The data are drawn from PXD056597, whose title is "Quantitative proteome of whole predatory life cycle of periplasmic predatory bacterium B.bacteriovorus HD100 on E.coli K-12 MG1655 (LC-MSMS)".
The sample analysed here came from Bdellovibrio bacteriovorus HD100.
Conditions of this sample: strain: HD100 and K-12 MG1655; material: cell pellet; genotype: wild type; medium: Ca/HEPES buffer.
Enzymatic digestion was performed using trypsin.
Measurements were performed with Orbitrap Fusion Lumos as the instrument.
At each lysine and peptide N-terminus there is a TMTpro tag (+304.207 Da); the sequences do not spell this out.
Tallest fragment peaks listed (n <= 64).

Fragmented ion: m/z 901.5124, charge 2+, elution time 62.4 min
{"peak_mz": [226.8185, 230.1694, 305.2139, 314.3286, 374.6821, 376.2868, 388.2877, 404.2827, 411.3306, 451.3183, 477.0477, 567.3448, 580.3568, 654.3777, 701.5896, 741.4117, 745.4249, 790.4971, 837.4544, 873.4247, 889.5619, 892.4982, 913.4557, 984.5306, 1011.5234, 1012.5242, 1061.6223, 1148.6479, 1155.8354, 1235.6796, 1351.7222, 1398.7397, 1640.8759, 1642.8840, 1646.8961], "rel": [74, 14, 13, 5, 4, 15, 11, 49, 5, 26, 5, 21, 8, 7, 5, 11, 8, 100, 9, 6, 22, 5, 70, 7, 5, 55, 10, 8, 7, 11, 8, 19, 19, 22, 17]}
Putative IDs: {"VYSSGDVPLEK": "99%"}
Modified residues: only the fixed ones
Formula: C69[13C]14H134N14[15N]4O25
Share of listed intensity explained: 67%
Bond coverage: 8 of 10
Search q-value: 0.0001
Species: Bdellovibrio bacteriovorus
Assignments: 305.21 [whole tag] | 376.29 [a1] | 404.28 [b1] | 451.32 [y1] | 567.34 [b2] | 580.36 [y2] | 654.38 [b3] | 741.41 [b4] | 790.50 [y4] | 889.56 [y5] | 892.50 [parent-H2O(2+)] | 913.46 [b6] | 984.53 [a7] | 1012.52 [b7] | 1061.62 [y7] | 1148.65 [y8] | 1235.68 [y9] | 1398.74 [y10]